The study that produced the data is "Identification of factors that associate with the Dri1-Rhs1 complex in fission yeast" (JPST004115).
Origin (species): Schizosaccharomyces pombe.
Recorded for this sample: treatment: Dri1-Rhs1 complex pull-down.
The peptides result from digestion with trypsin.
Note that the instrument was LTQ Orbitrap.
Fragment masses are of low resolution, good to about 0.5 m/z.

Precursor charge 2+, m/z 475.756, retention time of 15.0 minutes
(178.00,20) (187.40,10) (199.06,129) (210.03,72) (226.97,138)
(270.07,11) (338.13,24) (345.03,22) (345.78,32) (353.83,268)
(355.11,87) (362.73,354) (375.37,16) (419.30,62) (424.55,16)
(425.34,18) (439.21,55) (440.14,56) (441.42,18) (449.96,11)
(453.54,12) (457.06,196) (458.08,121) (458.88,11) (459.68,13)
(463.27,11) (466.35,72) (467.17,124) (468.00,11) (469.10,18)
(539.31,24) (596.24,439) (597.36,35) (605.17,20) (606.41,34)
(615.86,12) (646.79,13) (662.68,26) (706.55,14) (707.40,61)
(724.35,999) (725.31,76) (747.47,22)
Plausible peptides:
  LIQGNSYR (confidence 99%)
PTMs: none
Calculated mass: 949.4981 Da
Source protein: General negative regulator of transcription subunit 1 (not1, P87112)
Neutral mass: 949.497 Da
Assigned peaks:
199.06,a2
226.97,b2
353.83,y6-H2O++
355.11,b3
362.73,y6++
419.30,y7++
539.31,y4
596.24,y5
597.36,y5 13C
707.40,y6-NH3
724.35,y6
725.31,y6 13C